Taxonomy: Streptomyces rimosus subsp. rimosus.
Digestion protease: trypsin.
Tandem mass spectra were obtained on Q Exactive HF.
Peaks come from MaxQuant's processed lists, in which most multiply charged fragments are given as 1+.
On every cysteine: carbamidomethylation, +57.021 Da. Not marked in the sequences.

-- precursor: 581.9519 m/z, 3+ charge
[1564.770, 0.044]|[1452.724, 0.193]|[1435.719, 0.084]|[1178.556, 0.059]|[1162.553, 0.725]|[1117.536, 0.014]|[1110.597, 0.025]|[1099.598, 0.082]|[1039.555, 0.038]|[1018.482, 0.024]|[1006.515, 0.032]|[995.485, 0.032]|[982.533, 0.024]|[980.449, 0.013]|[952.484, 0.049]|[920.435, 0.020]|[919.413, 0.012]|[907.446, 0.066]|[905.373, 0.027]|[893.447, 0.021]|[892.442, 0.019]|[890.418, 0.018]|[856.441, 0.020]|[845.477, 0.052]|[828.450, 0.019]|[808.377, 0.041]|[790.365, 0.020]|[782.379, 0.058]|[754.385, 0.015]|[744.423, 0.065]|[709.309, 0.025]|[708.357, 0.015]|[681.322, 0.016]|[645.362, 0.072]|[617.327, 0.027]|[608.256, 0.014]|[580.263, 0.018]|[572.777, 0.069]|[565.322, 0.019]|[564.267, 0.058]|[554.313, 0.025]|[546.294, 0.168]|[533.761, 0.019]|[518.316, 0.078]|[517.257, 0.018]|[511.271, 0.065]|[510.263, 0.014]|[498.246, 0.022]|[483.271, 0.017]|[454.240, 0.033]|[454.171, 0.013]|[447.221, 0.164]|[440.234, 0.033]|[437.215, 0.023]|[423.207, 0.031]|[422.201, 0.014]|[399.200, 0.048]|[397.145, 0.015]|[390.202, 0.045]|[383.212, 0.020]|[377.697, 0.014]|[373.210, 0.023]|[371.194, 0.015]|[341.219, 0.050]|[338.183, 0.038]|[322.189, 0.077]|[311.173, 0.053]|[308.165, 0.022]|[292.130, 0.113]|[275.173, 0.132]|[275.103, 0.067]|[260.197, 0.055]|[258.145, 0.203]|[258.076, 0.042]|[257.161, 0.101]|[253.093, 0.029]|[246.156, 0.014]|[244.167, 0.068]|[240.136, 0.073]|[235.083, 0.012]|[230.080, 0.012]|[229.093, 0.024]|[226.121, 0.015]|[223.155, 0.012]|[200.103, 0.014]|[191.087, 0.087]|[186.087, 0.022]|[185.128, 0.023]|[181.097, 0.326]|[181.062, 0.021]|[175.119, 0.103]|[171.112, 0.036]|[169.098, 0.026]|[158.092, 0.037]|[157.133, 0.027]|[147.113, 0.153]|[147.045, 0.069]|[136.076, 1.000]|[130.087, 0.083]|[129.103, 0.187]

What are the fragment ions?
y1 (147.113); y2 (275.173); y3 (390.202); y4 (447.221); y5 (546.294); y6 (645.362); y7 (744.423); y8 (845.477); y9 (982.533); y10 (1039.555); y11 (1110.597); y15 (1452.724); b2 (292.130); y1-18 (129.103); y1-17 (130.087); y2-18 (257.161); y2-17 (258.145); y8-17 (828.450); y10-18^2 (511.271); y16-17^2 (782.379); b2-17 (275.103); b16-18^2 (790.365); internal QG-28 (158.092); internal QG (186.087); internal NN (229.093); internal HTV (338.183); internal VVGD (371.194); Imm-Y (136.076)

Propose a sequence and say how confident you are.
YQGGNNAGHTVVVGDQK
Conf.: 99%
Could also be: none close

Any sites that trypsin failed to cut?
Missed sites: 0.

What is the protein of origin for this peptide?
Adenylosuccinate synthetase (purA2, A0ABY3Z3R6), residues 33 to 49.

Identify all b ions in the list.
b2.

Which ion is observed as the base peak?
m/z 136.076, ion Imm-Y, the immonium ion of tyrosine.